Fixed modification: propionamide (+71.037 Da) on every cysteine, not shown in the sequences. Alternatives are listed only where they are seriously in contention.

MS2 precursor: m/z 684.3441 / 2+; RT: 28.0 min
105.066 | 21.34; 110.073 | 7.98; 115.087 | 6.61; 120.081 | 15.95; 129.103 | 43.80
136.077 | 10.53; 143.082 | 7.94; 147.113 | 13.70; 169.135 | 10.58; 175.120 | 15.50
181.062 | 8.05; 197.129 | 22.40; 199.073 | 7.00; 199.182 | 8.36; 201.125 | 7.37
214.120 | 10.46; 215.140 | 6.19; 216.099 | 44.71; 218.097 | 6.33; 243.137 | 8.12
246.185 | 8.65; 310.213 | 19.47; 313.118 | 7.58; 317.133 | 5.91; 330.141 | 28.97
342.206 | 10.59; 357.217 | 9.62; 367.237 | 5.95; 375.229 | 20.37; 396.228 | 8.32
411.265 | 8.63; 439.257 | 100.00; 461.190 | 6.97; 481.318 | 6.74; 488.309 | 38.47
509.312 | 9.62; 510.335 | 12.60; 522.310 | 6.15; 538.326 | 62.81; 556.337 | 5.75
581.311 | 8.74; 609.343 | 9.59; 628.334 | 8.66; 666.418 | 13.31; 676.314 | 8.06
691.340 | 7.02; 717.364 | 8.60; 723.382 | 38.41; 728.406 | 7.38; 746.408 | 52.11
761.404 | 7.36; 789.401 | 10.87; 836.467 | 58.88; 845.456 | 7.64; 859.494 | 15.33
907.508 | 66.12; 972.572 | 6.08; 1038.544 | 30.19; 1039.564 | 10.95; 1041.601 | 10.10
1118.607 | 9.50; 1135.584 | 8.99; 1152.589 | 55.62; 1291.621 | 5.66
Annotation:
m/z 120.081: F immonium
m/z 175.120: y1
m/z 199.073: b2-17
m/z 216.099: b2
m/z 313.118: b3-17
m/z 330.141: b3
m/z 522.310: y4
m/z 609.343: y5
m/z 723.382: y6
m/z 836.467: y7
m/z 907.508: y8
m/z 1038.544: y9
m/z 1152.589: y10
Leading candidate: SQNMALNSFVTR, near certain
Modified residues: none
Calculated mass: 1366.6663 Da
Precursor error: +5.3 ppm
Bonds covered: 8 of 11
Neutral mass: 1366.674 Da
Stretches of unproven order: S1-Q2, F9-T11

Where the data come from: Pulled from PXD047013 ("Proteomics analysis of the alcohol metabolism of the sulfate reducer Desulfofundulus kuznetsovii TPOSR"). Source species: Desulfofundulus sp. TPOSR. Sample conditions: strain: TPOSR (DSM 110707); genome: GCF_011393055.1; material: cells; treatment: lactate (20 mM) as electron donor; time: mid-exponential phase. The proteins had been digested by trypsin. Mass spectrometer: Orbitrap Exploris 480. Fragmentation method: HCD.